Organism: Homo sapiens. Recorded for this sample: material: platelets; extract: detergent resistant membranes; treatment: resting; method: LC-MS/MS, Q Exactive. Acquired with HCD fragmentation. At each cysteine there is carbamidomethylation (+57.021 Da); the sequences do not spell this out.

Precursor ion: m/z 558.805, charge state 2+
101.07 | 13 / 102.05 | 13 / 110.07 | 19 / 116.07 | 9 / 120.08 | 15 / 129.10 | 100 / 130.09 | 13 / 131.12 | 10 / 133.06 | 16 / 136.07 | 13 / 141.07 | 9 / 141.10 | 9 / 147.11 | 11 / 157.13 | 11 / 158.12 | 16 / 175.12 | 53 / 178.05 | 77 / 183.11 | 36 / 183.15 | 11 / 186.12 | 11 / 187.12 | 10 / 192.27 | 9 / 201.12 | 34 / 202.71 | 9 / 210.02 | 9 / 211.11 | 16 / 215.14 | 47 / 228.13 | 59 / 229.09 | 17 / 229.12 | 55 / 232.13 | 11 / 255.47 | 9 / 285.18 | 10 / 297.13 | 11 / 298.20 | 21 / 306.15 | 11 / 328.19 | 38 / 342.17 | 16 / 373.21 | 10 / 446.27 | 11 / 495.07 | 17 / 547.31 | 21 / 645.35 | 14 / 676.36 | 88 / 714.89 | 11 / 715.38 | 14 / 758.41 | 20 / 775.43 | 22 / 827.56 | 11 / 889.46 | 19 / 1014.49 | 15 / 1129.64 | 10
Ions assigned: {"y1 +K": 147.11, "y3 +WL": 446.27, "y4 +T": 547.31, "y5 +E": 676.36, "y6 +V": 775.43, "y7 +N": 889.46, "b2 +(carb)-LA": 228.13, "b3 +N": 342.17, "y1-17": 130.09, "y6-17": 758.41, "a1": 129.10, "imm(E)": 102.05}
Putative peptide: (carb)-LANVETWLK
Match confidence: 99%
Monoisotopic mass: 1115.5975 Da | Bond coverage: 6 of 8 | Observed mass: 1115.595 Da